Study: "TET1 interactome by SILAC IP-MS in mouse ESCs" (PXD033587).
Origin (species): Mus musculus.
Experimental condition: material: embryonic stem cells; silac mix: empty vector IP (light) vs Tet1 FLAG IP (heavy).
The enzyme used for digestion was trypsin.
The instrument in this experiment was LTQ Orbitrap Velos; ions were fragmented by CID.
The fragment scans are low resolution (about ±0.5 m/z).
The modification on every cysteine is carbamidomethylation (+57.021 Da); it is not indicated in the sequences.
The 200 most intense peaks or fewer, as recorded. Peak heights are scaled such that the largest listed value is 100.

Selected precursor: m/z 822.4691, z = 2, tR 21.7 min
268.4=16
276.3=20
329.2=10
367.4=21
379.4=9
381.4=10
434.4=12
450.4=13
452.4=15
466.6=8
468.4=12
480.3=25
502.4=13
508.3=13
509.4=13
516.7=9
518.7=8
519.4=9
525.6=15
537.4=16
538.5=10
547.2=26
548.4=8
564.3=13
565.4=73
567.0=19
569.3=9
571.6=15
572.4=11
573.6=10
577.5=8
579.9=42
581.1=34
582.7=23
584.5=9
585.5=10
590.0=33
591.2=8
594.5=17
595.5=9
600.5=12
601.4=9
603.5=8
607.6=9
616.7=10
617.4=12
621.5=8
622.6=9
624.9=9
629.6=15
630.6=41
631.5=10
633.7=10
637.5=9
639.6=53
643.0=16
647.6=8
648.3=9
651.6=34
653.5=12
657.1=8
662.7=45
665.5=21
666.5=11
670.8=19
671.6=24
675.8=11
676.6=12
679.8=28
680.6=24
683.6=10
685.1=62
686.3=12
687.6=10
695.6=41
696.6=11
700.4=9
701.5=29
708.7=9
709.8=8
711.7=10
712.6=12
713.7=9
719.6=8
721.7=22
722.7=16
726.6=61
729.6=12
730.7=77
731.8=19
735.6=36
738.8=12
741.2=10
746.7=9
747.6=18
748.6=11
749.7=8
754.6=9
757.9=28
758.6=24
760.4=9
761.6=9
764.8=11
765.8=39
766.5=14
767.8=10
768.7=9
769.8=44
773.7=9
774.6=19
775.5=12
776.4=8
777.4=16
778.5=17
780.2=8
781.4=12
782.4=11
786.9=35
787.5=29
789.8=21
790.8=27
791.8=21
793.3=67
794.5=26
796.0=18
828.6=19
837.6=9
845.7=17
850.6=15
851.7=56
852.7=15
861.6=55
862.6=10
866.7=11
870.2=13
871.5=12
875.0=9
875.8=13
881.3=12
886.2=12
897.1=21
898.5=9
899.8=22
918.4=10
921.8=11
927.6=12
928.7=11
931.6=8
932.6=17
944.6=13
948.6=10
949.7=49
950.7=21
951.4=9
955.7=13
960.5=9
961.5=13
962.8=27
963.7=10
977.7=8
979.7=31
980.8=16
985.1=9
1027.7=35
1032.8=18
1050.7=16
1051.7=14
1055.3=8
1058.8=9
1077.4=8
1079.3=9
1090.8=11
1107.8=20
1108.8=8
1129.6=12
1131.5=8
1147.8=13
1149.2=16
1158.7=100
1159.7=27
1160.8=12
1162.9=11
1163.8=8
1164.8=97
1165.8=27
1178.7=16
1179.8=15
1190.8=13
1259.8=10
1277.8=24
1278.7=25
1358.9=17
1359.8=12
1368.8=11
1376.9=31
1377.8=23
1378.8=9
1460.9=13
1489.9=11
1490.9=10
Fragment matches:
268.4 y2 +LK(+8.01)
367.4 y3 +V
466.6 y4 +V
594.5 y5 +Q
695.6 y6 +T
851.7 y8 +GV
979.7 y9 +Q
1107.8 y10 +Q
1164.8 y11 +G
651.6 y12²⁺ +H
1358.9 y13 +G
730.7 y14²⁺ +T
480.3 b5
537.4 b6 +G
665.5 b7 +Q
850.6 b9 +QG
949.7 b10 +V
1050.7 b11 +T
1178.7 b12 +Q
590.0 b12²⁺
1277.8 b13 +V
639.6 b13²⁺
1376.9 b14 +V
1489.9 b15 +L
577.5 y5-NH3
519.4 b6-H2O
931.6 b10-H2O
1259.8 b13-H2O
452.4 a5
637.5 a7
666.5 b7 M+1
696.6 y6 M+1
852.7 y8 M+1
950.7 b10 M+1
980.8 y9 M+1
1108.8 y10 M+1
1165.8 y11 M+1
1359.8 y13 M+1
1377.8 b14 M+1
1490.9 b15 M+1
Likeliest peptide: IATGHGQQGVTQVVLK(+8.01)
Certainty: high, 99%
Modifications: a heavy SILAC label on K16
Monoisotopic mass: 1642.9246 Da
Precursor error: -0.6 ppm
Intensity explained: 26%
Cleavages seen: 14 of 15
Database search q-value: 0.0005
Species: Mus musculus
Observed mass: 1642.924 Da
Order taken from the database: I1-A2